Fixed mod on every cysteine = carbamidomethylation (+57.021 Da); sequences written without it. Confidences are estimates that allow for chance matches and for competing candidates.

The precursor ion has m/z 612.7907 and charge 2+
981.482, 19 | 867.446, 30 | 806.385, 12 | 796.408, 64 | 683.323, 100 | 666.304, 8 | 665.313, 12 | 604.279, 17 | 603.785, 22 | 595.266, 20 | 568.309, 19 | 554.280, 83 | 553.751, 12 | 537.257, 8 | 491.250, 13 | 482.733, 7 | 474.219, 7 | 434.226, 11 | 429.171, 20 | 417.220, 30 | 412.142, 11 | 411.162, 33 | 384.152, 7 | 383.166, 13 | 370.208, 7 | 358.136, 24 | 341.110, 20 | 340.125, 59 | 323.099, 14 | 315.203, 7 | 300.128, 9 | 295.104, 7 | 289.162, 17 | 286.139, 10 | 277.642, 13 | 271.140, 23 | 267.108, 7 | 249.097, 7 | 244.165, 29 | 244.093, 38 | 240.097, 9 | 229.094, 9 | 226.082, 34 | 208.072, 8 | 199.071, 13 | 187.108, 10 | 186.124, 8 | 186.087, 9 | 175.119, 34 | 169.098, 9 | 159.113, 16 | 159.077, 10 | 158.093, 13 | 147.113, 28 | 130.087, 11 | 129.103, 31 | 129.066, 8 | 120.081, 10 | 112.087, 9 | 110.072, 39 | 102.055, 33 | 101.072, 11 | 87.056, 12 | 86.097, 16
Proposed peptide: ENNAIEHQNR
Chance of being right: 99%
Competing matches: none found
Modifications: none | Chemical formula: C48H77N19O19 | Precursor mass error: +2.1 ppm | Intensity explained: 70% | Backbone bonds with an ion: 8 of 9 | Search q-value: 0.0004 | Source protein: Protein containing ALS2cr12 (ALS2CR12) signature (pals-26, Q17466) | Location: 199-208 | Organism: Caenorhabditis elegans | Precursor neutral mass: 1223.567 Da
Labelled peaks: immonium L/I at 86.097, immonium N at 87.056, immonium Q at 101.072, a1 at 102.055, immonium H at 110.072, immonium R-NH3 at 112.087, y1-NH3 at 158.093, y1 at 175.119, int. NA at 186.087, b2-H2O at 226.082, int. NN at 229.094, b2 at 244.093, int. EH-H2O at 249.097, int. EH at 267.108, y2 at 289.162, int. NNA at 300.128, b3-H2O at 340.125, b3-NH3 at 341.110, b3 at 358.136, b4-H2O at 411.162, b4-NH3 at 412.142, y3 at 417.220, b4 at 429.171, y7++ at 434.226, y8-NH3++ at 482.733, y8++ at 491.250, y4-NH3 at 537.257, y4 at 554.280, precursor-H2O++ at 603.785, precursor-NH3++ at 604.279, y5-H2O at 665.313, y5 at 683.323, y6 at 796.408, y7 at 867.446, y8 at 981.482

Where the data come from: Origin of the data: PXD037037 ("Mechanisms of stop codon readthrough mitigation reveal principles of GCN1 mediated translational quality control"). Species listed for the study: Caenorhabditis elegans and Homo sapiens. Digestion protease: trypsin. Run on Q Exactive HF, fragmented with HCD.